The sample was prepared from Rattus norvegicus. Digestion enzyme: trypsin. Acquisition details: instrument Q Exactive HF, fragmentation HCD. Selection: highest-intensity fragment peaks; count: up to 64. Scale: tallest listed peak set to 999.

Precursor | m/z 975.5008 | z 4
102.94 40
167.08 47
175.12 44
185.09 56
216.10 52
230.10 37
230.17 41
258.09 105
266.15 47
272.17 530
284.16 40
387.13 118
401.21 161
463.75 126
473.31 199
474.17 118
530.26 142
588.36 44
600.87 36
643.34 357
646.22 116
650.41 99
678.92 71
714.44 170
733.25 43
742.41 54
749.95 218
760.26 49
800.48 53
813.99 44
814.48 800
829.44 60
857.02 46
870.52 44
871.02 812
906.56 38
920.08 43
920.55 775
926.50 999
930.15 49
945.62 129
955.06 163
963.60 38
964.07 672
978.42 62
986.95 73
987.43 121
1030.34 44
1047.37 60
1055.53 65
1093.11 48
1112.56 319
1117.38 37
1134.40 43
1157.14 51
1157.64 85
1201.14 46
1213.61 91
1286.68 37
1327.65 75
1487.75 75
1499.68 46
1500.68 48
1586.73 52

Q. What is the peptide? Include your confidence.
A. [TMT6plex]-SATVK[TMT6plex]PGTVGAAELVSPC[Carbamidomethyl]ESGDNTGEPSVLEEPR - 99%

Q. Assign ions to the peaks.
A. 167.08 int SP-H2O; 175.12 y1; 185.09 int SP; 216.10 int NT; 230.10 int PC[Carbamidomethyl]-CO; 230.17 tag ion; 258.09 int PC[Carbamidomethyl]; 266.15 int VSP-H2O; 272.17 y2; 284.16 int VSP; 387.13 int PC[Carbamidomethyl]E; 401.21 y3; 463.75 y8++; 473.31 b5++; 474.17 int SPC[Carbamidomethyl]E; 530.26 y4; 588.36 b4; 600.87 b8++; 643.34 y5; 646.22 int PC[Carbamidomethyl]ESGD; 650.41 b9++; 678.92 b10++; 714.44 b11++; 742.41 y6; 749.95 b12++; 814.48 b13++; 829.44 y7; 871.02 b14++; 920.55 b15++; 926.50 y8; 945.62 b5; 955.06 b16-H2O++; 964.07 b16++; 978.42 y18-NH3++; 1055.53 y9; 1112.56 y10; 1157.14 b19++; 1157.64 b19++ iso1; 1213.61 y11; 1286.68 b22++; 1327.65 y12; 1586.73 y15

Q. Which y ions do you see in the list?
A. y1, y2, y3, y4, y5, y6, y7, y8, y9, y10, y11, y12 and y15.

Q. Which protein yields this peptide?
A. TP53-binding protein 1 (Tp53bp1, F1M842), residues 1686 to 1719 (shared; other genes: 1).

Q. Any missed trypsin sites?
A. None were missed.

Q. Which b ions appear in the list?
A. b4, b5, b8, b9, b10, b11, b12, b13, b14, b15, b16, b19 and b22.